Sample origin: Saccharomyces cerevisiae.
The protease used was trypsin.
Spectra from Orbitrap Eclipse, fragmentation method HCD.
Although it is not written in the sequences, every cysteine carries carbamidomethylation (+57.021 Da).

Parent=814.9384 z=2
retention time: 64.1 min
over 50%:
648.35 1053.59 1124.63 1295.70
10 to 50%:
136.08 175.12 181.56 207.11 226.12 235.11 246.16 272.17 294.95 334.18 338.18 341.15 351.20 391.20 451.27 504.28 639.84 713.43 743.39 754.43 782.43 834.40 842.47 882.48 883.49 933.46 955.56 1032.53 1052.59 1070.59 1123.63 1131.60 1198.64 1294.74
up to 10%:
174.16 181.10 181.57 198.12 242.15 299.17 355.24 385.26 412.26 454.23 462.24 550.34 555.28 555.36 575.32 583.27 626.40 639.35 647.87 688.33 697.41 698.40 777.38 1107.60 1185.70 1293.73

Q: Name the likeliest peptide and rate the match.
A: {"SFVPQDLESAK[+42.0106]LPR": "99%"}

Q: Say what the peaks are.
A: 1295.70: y11; 648.35: y11++; 1070.59: y9; 235.11: b2; 207.11: a2; 175.12: y1; 842.47: y7; 713.43: y6; 341.15: internal PQD; 955.56: y8; 334.18: b3; 1198.64: y10; 272.17: y2; 639.84: y11-NH3++; 355.24: internal AK[+42.0106]L; 385.26: y3; 454.23: internal PQDL; 639.35: y11-H2O++; 626.40: y5; 583.27: internal PQDLE; 555.36: y4

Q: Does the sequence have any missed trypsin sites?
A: Count: 0.

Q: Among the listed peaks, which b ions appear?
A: b2 and b3.